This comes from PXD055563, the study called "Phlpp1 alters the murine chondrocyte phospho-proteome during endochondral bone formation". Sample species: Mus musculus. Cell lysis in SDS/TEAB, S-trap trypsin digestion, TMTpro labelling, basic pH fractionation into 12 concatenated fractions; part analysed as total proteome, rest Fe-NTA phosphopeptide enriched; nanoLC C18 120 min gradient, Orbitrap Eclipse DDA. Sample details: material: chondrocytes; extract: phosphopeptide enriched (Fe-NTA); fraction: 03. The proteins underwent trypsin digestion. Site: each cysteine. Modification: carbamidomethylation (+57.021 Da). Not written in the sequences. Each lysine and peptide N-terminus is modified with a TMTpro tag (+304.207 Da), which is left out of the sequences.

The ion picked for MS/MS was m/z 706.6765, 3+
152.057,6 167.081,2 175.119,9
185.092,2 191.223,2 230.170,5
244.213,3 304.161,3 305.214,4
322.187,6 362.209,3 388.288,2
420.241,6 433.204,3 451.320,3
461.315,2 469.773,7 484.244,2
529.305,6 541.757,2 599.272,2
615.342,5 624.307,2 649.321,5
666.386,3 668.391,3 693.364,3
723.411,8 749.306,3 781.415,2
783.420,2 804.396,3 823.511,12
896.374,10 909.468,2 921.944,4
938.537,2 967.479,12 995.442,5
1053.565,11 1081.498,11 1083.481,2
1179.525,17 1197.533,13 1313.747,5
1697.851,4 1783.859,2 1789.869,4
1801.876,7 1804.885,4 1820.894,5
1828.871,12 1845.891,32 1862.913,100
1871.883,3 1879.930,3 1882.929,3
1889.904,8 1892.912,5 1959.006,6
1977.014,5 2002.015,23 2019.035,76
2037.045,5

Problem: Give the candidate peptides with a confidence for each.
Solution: RFDEDDDKS[Phospho]FR
Reliability: 0.99

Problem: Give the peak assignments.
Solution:
| m/z | ion |
|---|---|
| 175.119 | y1 |
| 305.214 | tag ion |
| 322.187 | y2 |
| 362.209 | b3²⁺ |
| 461.315 | b1 |
| 469.773 | y5-H3PO4²⁺ |
| 484.244 | b5²⁺ |
| 541.757 | b6²⁺ |
| 599.272 | b7²⁺ |
| 649.321 | y8-H3PO4²⁺ |
| 723.411 | b3 |
| 823.511 | y4-H3PO4 |
| 938.537 | y5-H3PO4 |
| 967.479 | b5 |
| 1053.565 | y6-H3PO4 |
| 1179.525 | b7-H2O |
| 1197.533 | b7 |

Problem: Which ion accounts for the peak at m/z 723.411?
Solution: The peak at m/z 723.411 comes from b3, that is, the first 3 residues (RFD), charge 1+.

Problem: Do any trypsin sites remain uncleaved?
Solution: n = 2; after R1 and K8.